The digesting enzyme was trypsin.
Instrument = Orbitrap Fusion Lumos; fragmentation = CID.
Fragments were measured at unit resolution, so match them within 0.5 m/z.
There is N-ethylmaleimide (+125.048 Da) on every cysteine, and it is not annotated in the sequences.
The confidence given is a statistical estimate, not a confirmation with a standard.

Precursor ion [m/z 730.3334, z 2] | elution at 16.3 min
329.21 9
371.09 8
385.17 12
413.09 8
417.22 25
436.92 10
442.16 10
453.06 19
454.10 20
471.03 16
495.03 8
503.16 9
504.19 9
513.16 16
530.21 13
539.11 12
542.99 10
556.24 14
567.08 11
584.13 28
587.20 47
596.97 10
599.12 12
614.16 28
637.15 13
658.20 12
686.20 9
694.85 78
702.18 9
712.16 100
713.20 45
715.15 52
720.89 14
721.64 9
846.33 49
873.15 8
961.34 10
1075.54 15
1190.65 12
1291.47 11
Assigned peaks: b4 at 385.17; y3 at 417.22; a5 at 471.03; y4-NH3 at 513.16; y4 at 530.21; y5 at 587.20; b6-NH3 at 596.97; b6 at 614.16; y6 at 658.20; y13++ at 694.85; y7 at 715.15; y8 at 846.33; b9 at 873.15; y9 at 961.34; y10 at 1075.54; y11 at 1190.65; y12 at 1291.47
Proposed peptide: APTDNDMGAGLQNR
ID confidence: 0.99
Could also be: nothing close
Molecular formula: C57H94N20O23S
Explained intensity: 51%
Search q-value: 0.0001